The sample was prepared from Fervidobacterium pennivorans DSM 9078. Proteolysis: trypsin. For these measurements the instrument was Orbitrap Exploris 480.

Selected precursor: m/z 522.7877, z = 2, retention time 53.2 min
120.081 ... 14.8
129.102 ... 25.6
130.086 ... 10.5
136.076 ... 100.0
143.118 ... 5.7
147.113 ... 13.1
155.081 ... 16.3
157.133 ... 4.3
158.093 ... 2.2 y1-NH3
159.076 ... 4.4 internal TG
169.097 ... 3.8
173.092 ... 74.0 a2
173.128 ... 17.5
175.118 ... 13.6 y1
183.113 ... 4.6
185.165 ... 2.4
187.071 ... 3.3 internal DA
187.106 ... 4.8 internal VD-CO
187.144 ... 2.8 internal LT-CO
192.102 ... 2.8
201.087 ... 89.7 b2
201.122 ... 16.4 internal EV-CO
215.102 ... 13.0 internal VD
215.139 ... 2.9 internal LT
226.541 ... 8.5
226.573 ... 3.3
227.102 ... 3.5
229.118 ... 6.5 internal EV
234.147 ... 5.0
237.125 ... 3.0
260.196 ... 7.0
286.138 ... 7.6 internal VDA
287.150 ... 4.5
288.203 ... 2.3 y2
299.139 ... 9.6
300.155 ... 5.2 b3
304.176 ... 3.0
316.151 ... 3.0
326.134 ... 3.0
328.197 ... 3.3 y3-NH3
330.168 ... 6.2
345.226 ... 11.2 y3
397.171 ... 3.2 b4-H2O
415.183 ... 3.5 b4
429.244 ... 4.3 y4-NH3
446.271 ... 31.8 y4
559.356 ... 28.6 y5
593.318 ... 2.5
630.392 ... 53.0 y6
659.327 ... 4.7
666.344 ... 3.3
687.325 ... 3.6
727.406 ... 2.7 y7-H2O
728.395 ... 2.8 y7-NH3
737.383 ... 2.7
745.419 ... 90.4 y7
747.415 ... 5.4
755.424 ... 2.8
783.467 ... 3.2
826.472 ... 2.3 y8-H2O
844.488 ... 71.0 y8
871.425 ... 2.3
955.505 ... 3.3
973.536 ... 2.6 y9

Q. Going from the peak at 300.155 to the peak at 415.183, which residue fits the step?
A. Between the peaks lies a gap of 115.028, matching aspartate (D), for which the residue mass is 115.027.

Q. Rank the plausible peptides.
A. {"AEVDALTGLR": "near certain"}

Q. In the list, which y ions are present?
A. y1, y2, y3, y4, y5, y6, y7, y8 and y9.